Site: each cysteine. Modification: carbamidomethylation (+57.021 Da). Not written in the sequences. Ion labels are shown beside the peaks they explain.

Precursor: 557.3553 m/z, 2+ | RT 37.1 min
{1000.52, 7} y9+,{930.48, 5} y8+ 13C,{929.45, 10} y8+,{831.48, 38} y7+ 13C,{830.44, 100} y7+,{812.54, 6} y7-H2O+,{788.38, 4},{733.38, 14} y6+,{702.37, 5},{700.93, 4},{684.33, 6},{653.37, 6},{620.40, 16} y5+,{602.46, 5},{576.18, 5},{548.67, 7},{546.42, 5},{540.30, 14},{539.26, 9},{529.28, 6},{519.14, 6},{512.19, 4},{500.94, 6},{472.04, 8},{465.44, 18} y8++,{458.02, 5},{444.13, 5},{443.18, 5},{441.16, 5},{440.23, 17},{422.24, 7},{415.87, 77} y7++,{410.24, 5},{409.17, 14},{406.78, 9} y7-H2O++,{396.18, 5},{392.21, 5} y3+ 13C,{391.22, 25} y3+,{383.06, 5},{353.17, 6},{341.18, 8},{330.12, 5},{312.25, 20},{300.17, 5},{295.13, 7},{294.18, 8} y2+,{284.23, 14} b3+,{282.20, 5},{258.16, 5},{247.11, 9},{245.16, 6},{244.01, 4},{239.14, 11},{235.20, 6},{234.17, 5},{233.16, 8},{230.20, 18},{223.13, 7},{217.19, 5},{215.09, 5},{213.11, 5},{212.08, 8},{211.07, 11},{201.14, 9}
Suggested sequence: IAVPLTKPFK (99%)
Mods: none
Elemental formula: C55H92N12O12
Backbone bonds with an ion: 7 of 9
Protein match: L-Ala-D/L-Glu epimerase (ykfB, O34508)
Observed mass: 1112.696 Da
Order not fixed by the main ion series: T6-K7, F9-K10

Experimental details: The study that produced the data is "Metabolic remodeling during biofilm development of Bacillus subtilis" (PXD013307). Biological source: Bacillus subtilis subsp. subtilis NCIB 3610 = ATCC 6051 = DSM 10. Sample conditions: strain: NCIB 3610; material: pellicle biofilm cells; time: 32 h. Proteins were cut into peptides with trypsin. Frag. method: HCD. Fragment tolerance: 0.5 m/z.